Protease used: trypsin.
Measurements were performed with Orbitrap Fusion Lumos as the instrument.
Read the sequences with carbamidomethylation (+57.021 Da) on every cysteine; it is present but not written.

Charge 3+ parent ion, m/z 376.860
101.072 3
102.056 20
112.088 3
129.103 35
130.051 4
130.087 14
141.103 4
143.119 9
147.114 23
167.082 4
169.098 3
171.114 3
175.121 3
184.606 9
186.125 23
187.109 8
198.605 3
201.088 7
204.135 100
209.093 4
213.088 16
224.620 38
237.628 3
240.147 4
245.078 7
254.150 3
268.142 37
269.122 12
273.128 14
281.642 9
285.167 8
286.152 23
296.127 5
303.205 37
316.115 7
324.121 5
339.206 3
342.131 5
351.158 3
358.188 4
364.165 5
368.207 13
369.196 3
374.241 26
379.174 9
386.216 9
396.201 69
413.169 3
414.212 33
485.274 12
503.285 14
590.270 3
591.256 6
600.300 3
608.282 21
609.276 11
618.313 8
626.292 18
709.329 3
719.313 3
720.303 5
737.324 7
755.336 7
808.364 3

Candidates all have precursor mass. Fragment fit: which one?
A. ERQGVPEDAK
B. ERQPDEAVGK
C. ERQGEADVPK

B; ERQPDEAVGK. Tally of matched b and y ions: 4 for A, 11 for B and 4 for C.

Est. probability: 0.99
Marked peaks:
  147.114 y1
  204.135 y2
  303.205 y3
  374.241 y4
  503.285 y5
  618.313 y6
  358.188 y7^2
  286.152 b2
  414.212 b3
  626.292 b5
  755.336 b6
  129.103 y1-H2O
  130.087 y1-NH3
  186.125 y2-H2O
  187.109 y2-NH3
  485.274 y5-H2O
  600.300 y6-H2O
  268.142 b2-H2O
  269.122 b2-NH3
  396.201 b3-H2O
  198.605 b3-H2O^2
  608.282 b5-H2O
  737.324 b6-H2O
  808.364 b7-H2O
  102.056 a1
  386.216 a3
  143.119 internal AV-CO
  171.114 internal AV
  201.088 internal EA
  213.088 internal PD
  245.078 internal DE
  285.167 internal RQ
  316.115 internal DEA
  324.121 internal PDE-H2O
  342.131 internal PDE
  413.169 internal PDEA
  101.072 Imm-Q
  112.088 Imm-R-NH3